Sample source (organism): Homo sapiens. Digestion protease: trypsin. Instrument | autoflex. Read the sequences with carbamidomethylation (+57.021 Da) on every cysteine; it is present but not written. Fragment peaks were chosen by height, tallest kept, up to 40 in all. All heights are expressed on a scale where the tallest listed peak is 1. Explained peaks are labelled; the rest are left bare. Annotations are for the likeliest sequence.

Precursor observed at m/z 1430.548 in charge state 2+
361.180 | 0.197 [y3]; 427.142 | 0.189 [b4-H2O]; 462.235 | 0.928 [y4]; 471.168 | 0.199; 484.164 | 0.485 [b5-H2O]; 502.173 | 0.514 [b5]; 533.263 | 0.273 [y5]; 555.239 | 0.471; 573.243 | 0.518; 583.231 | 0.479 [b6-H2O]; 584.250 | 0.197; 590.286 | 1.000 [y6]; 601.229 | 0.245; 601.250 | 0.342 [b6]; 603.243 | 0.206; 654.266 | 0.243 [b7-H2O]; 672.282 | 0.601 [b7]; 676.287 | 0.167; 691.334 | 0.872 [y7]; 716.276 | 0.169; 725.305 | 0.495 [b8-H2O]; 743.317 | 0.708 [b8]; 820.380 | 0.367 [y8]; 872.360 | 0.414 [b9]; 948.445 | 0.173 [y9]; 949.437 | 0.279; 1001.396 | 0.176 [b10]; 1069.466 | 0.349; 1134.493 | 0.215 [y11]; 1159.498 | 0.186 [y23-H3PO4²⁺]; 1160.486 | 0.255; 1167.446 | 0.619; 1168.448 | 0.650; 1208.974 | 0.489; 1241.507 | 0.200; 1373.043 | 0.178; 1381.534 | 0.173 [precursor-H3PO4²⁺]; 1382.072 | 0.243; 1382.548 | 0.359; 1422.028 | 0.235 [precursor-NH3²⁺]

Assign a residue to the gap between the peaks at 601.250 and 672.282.
The spacing comes out at 71.032. That corresponds to alanine (A), residue mass 71.037.

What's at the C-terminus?
Arginine, i.e. R.

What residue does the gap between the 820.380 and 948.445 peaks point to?
Observed difference: 128.065. Matching residue: glutamine (Q). Residue mass: 128.059.

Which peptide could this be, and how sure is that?
EDAEGVAAEEEQEGDS(ph)GEQETGATDAR
Certainty: confident

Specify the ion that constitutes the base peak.
m/z 590.286 = y6; the last 6 residues (GATDAR), charge 1+.

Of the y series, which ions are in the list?
y3, y4, y5, y6, y7, y8, y9 and y11.

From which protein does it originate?
DnaJ homolog subfamily C member 1 (DNAJC1, Q96KC8), residues 415 to 441.

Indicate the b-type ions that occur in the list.
b5, b6, b7, b8, b9 and b10.